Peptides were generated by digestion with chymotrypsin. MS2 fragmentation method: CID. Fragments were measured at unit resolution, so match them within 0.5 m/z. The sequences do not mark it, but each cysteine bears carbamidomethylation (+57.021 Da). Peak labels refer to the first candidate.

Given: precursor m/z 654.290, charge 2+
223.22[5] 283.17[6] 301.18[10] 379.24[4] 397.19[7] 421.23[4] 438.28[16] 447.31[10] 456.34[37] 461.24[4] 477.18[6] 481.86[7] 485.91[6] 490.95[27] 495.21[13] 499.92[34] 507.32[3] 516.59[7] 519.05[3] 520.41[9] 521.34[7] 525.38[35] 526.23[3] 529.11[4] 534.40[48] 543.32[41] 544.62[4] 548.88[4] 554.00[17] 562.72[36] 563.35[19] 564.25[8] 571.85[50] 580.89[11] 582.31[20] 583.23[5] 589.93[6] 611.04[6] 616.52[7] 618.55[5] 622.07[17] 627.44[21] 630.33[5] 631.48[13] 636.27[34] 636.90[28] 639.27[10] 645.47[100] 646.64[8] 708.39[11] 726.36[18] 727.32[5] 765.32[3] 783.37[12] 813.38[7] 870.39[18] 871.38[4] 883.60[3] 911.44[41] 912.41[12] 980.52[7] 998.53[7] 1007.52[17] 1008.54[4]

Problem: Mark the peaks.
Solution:
223.22 y2
283.17 b3-H2O
301.18 b3
379.24 y4-H2O
397.19 y4
421.23 b4-NH3
438.28 b4
456.34 b10^2
477.18 b5-H2O
495.21 b5
499.92 b11^2
507.32 y5-H2O
525.38 y5
526.23 y5 isotope
543.32 b12^2
571.85 b13^2
582.31 y6 or b6
639.27 b7
645.47 precursor-H2O^2
708.39 b8-H2O
726.36 y8 or b8
765.32 b9-H2O
783.37 b9
813.38 y9
870.39 y10
871.38 y10 isotope
911.44 b10
912.41 b10 isotope
980.52 b11-H2O
998.53 b11
1007.52 y11
1008.54 y11 isotope

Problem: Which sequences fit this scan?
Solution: SGRHGSGSGQSSGF - 0.99

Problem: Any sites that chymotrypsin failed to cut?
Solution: No missed sites.

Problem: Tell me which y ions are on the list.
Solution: y2, y4, y5, y9, y10 and y11.

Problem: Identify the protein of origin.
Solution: Hornerin (HRNR, Q86YZ3), residues 919 to 932.

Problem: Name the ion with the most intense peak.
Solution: What appears at m/z 645.47 is precursor-H2O^2, namely the whole peptide after loss of water.